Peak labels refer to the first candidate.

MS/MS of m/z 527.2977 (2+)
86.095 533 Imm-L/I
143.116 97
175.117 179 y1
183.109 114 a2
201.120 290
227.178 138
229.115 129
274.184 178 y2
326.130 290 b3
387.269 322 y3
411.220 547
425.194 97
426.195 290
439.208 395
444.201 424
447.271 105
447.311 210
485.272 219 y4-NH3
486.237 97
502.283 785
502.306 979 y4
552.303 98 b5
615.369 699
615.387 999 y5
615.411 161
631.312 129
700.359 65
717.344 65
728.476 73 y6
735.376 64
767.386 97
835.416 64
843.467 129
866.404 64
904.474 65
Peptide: (pyro)-QVDLIDLVR, secure, 99%
Formula: C47H80N12O15
Calculated mass: 1052.5866 Da
Mass error: -5.5 ppm
Matched intensity: 43%
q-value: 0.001
Protein match: General transcription factor 3C polypeptide 4 (GTF3C4, Q9UKN8)
Neutral mass: 1052.581 Da

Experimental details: The material is from Homo sapiens. Deep proteome profiling of a human induced pluripotent stem cell line by single-shot LC-MS/MS on a two-meter monolithic silica C18 capillary column without prefractionation. there are no experimental groups. Recorded for this sample: strain: 414C2 induced pluripotent stem cell line; material: cells. enzyme=trypsin. Acquired on TripleTOF 5600.